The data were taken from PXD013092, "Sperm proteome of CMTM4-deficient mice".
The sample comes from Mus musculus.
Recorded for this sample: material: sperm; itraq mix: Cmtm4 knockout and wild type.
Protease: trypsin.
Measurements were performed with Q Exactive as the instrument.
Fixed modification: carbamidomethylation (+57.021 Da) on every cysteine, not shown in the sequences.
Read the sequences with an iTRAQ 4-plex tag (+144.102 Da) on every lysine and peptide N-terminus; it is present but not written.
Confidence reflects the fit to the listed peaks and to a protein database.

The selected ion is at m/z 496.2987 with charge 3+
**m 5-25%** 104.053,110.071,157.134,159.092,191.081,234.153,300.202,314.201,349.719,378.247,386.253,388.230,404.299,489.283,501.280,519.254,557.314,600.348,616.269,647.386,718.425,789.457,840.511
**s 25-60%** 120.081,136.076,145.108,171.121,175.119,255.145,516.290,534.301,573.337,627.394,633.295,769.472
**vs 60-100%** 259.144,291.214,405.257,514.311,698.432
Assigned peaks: whole tag at 145.11 | y3-NH3++ at 259.14 | y1+ at 291.21 | b2+ at 386.25 | y2-NH3+ at 388.23 | y2+ at 405.26 | b3+ at 514.31 | y3-H2O+ at 516.29 | y3+ at 534.30 | b4+ at 627.39 | y4+ at 647.39 | b5+ at 698.43 | y5+ at 718.43 | b6+ at 769.47 | y6+ at 789.46 | b7+ at 840.51
Top hit: LQQIAAALENK
Confidence: firm, 99%
Competing matches: none close
Monoisotopic mass: 1485.8759 Da; Intensity explained: 56%; Backbone bonds with an ion: 9 of 10; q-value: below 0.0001